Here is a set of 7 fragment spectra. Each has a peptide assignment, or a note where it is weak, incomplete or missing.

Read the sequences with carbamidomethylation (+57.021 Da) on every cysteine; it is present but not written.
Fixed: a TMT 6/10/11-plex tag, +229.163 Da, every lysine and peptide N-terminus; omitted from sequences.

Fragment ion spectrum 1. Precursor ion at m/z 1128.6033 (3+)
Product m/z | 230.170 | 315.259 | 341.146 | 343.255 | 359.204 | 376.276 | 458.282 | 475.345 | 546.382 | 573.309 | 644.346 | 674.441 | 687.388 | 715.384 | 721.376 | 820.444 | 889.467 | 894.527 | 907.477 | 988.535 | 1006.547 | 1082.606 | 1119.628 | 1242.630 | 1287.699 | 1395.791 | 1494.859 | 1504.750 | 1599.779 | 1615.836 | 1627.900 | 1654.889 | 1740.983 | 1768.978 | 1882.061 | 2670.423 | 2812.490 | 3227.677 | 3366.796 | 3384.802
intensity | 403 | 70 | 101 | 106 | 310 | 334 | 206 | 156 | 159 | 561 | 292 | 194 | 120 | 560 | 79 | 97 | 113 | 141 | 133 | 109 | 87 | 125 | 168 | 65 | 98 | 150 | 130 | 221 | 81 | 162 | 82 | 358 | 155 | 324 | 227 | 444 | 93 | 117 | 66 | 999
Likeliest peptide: IDDAAPPEKVCLIGCGFSTGYGAAVK [secure]
Ions assigned: 230.170 cleaved tag | 315.259 a1 | 343.255 b1 | 376.276 y1 | 458.282 b2 | 475.345 y2 | 546.382 y3 | 573.309 b3 | 644.346 b4 | 674.441 y5 | 687.388 a5 | 715.384 b5 | 894.527 y7 | 1082.606 y9 | 1395.791 b9 | 1494.859 b10 | 1654.889 b11

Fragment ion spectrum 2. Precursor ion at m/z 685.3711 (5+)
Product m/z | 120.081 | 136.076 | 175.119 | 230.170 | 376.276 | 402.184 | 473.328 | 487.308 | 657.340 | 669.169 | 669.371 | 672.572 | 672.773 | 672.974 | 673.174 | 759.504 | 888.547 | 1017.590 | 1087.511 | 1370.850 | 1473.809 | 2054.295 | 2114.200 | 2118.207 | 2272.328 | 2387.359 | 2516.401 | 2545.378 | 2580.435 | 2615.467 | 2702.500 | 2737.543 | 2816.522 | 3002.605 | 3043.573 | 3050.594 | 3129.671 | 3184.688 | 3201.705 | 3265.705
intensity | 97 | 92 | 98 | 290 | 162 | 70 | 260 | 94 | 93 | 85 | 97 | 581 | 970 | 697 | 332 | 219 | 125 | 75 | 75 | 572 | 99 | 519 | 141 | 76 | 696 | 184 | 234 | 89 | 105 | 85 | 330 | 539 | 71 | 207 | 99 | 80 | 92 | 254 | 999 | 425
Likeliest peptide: TM(ox)QDSVEDFKTKYEEEINKR [probable]
Ions assigned: 120.081 imm. F | 136.076 imm. Y | 175.119 y1 | 230.170 cleaved tag | 657.340 b4-CH4SO | 672.572 parent-CH4SO^5 | 672.773 parent-CH4SO^5 iso1 | 672.974 parent-CH4SO^5 iso2 | 673.174 parent-CH4SO^5 iso3 | 759.504 y4 | 888.547 y5 | 1017.590 y6 | 1087.511 b8-CH4SO | 2272.328 y12 | 2387.359 y13 | 2516.401 y14 | 2615.467 y15 | 2702.500 y16

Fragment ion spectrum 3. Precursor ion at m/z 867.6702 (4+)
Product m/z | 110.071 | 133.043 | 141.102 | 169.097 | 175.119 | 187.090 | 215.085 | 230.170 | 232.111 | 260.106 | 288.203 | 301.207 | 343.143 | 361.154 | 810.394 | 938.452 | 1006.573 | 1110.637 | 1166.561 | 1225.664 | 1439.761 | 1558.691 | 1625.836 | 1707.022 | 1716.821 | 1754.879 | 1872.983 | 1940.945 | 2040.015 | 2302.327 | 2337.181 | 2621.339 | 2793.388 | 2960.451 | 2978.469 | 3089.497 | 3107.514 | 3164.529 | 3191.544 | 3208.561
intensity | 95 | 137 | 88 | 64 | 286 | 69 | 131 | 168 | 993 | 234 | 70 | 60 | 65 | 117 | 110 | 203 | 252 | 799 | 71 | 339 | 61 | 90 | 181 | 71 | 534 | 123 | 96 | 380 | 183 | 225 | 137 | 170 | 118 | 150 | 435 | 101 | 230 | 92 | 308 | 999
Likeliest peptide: no peptide assigned

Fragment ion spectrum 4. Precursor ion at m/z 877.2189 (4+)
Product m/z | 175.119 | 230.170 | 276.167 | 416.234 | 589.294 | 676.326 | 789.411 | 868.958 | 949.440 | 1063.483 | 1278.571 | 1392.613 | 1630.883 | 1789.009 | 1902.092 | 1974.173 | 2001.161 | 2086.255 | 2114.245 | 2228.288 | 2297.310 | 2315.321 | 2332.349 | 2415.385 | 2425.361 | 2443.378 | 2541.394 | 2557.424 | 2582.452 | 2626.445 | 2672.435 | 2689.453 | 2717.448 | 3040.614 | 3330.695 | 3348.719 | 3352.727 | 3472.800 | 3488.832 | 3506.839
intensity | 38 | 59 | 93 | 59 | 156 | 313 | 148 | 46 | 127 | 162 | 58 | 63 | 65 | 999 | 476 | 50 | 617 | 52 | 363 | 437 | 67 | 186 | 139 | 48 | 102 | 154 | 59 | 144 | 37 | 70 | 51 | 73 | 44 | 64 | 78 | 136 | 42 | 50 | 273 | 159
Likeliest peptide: ADTNKAQKEDIVLNSQNCISPSETR [secure]
Ions assigned: 175.119 y1 | 230.170 cleaved tag | 276.167 y2 | 416.234 b2 | 589.294 y5 | 676.326 y6 | 789.411 y7 | 949.440 y8 | 1063.483 y9 | 1278.571 y11 | 1392.613 y12 | 1789.009 b10 | 1902.092 b11 | 2001.161 b12 | 2086.255 a13 | 2114.245 b13 | 2228.288 b14 | 2297.310 b15-H2O | 2315.321 b15 | 2415.385 a16 | 2425.361 b16-H2O | 2443.378 b16 | 2557.424 b17 | 2689.453 a18 | 2717.448 b18

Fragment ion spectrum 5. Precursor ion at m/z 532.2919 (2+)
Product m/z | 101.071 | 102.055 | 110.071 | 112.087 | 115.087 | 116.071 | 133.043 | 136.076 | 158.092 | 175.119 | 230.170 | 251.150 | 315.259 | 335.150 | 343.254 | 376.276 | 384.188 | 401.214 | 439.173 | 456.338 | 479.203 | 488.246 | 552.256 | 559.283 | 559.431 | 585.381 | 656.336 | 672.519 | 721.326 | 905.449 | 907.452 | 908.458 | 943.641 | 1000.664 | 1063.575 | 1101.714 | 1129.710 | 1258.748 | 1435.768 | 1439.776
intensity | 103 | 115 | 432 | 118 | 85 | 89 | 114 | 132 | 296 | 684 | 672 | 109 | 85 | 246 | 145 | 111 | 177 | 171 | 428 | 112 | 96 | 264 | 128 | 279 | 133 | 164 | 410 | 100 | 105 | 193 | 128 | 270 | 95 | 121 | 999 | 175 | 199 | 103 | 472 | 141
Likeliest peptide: LLECSGR [outside chance]
Ions assigned: 102.055 imm. E | 112.087 imm. R-NH3 | 133.043 imm. C(cam) | 158.092 y1-NH3 | 175.119 y1 | 230.170 cleaved tag | 315.259 a1 | 343.254 b1 | 456.338 b2 | 479.203 y4 | 585.381 b3 | 721.326 y6 | 1063.575 parent

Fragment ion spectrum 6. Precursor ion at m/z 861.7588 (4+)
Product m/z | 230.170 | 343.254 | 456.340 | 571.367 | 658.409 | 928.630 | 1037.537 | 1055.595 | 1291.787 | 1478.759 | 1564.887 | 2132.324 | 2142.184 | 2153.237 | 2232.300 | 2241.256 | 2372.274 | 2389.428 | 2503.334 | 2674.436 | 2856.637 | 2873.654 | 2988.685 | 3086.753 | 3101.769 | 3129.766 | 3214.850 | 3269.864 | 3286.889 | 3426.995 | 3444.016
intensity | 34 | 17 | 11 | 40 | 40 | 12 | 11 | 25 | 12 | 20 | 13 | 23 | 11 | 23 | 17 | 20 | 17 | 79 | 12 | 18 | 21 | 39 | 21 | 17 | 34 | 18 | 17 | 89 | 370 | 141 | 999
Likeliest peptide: LLDQQLDQELVKRDEQLGMKK [probable]
Ions assigned: 230.170 cleaved tag | 343.254 b1 | 456.340 b2 | 571.367 b3 | 1055.595 b7 | 1291.787 y7 | 2132.324 y12 | 2153.237 b14 | 2389.428 y14 | 2856.637 y18-NH3 | 2873.654 y18 | 2988.685 y19 | 3101.769 y20 | 3444.016 parent

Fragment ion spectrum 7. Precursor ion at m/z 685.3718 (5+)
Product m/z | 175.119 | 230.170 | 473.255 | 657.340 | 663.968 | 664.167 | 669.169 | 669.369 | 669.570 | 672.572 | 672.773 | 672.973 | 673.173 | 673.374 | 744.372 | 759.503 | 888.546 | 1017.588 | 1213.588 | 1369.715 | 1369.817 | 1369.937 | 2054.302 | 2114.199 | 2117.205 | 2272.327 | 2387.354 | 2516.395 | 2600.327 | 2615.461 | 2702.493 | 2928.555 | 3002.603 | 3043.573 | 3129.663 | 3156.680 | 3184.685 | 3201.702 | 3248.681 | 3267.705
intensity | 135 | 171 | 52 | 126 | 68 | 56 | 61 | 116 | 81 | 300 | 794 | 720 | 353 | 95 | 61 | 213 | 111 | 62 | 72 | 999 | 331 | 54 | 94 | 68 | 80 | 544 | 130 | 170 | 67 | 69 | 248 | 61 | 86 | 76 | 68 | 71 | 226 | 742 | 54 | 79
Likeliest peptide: TM(ox)QDSVEDFKTKYEEEINKR [probable]
Ions assigned: 175.119 y1 | 230.170 cleaved tag | 657.340 b4-CH4SO | 672.572 parent-CH4SO^5 | 672.773 parent-CH4SO^5 iso1 | 672.973 parent-CH4SO^5 iso2 | 673.173 parent-CH4SO^5 iso3 | 744.372 b5-CH4SO | 759.503 y4 | 888.546 y5 | 1017.588 y6 | 2272.327 y12 | 2387.354 y13 | 2516.395 y14 | 2600.327 b16-CH4SO | 2615.461 y15 | 2702.493 y16 | 2928.555 y18-NH3

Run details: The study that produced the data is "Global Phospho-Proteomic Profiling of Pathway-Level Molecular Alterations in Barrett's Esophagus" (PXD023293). The sample was prepared from Homo sapiens. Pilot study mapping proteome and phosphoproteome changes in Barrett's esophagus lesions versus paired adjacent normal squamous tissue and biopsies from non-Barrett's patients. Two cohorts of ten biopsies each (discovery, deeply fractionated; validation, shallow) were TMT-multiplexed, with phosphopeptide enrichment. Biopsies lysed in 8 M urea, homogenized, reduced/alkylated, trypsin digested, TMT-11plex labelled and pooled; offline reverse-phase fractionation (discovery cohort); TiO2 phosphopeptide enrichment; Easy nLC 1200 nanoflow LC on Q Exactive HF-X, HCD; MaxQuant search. Proteins were cut into peptides with trypsin. MS/MS acquired on Q Exactive HF-X. The software merged each recognised isotope cluster into one peak at charge 1.